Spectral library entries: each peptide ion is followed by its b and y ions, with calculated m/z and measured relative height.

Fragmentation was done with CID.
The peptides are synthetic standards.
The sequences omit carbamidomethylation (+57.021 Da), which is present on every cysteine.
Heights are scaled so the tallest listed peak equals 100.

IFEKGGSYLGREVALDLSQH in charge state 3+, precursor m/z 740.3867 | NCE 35
261.160 6 b2
284.135 1 y2
371.167 4 y3
390.202 5 b3
484.251 22 y4
518.297 2 b4
575.319 3 b5
599.278 9 y5
604.825 4 b11^2+
612.820 6 y11^2+
632.340 2 b6
669.346 8 b12^2+
712.362 6 y6
718.880 6 b13^2+
719.372 14 b7
750.894 2 y13^2+
754.399 4 b14^2+
783.400 9 y7
794.410 6 y14^2+
810.941 14 b15^2+
822.921 15 y15^2+
851.431 100 y16^2+
868.454 81 b16^2+
882.436 4 b8
915.479 38 y17^2+
924.996 19 b17^2+
968.512 10 b18^2+
980.000 39 y18^2+
995.520 3 b9
1011.511 2 y9
1032.542 56 b19^2+
1053.534 5 y19^2+
1436.753 2 b13

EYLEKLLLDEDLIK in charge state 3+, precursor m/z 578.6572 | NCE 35
244.658 2 y4^2+
260.197 3 y2
293.113 2 b2
366.692 17 y6^2+
373.281 1 y3
388.713 4 b6^2+
423.234 84 y7^2+
445.255 2 b7^2+
479.776 14 y8^2+
488.308 7 y4
501.797 2 b8^2+
535.240 1 b4
536.318 4 y9^2+
559.311 1 b9^2+
600.366 59 y10^2+
617.350 14 y5
664.887 36 y11^2+
721.429 41 y12^2+
732.377 100 y6
776.419 2 b6
794.429 2 b13^2+
802.961 1 y13^2+
845.461 75 y7
889.503 1 b7
958.546 5 y8

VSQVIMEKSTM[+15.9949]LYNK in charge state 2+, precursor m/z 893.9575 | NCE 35
261.156 9 y2
315.166 21 b3
414.235 26 b4
424.219 28 y3
458.252 2 b8^2+
500.760 3 y8^2+
501.768 3 b9^2+
527.319 30 b5
537.303 27 y4
552.292 2 b10^2+
565.282 3 y9^2+
625.810 4 b11^2+
630.802 10 y10^2+
658.359 18 b6
682.352 6 b12^2+
684.339 19 y5
687.344 15 y11^2+
736.878 23 y12^2+
763.883 3 b13^2+
785.386 27 y6
787.402 39 b7
800.907 22 y13^2+
820.905 11 b14^2+
844.423 39 y14^2+
872.418 97 y7
915.497 9 b8
1000.513 79 y8
1002.529 25 b9
1103.577 8 b10
1129.556 64 y9
1250.612 26 b11
1260.596 100 y10
1363.696 14 b12
1373.680 65 y11
1472.749 13 y12
1526.759 27 b13
1640.802 9 b14

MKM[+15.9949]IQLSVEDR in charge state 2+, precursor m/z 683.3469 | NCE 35
260.143 22 b2
290.146 22 y2
381.206 11 b6^2+
407.178 22 b3
419.188 22 y3
518.257 28 y4
520.262 33 b4
538.778 17 b9^2+
553.779 28 y9^2+
596.291 28 b10^2+
605.289 83 y5
617.827 39 y10^2+
648.321 39 b5
718.373 83 y6
761.405 39 b6
846.432 67 y7
848.437 17 b7
947.505 17 b8
959.516 100 y8
1076.548 22 b9
1106.551 83 y9
1191.575 39 b10

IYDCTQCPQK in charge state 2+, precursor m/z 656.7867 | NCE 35
275.171 1 y2
277.155 19 b2
372.224 40 y3
392.182 15 b3
461.199 2 y7^2+
518.713 19 y8^2+
532.255 47 y4
552.212 6 b4
600.245 32 y9^2+
761.361 20 y6
781.319 20 b6
921.392 25 y7
941.349 22 b7
1036.419 100 y8
1038.402 25 b8
1166.460 13 b9
1199.482 4 y9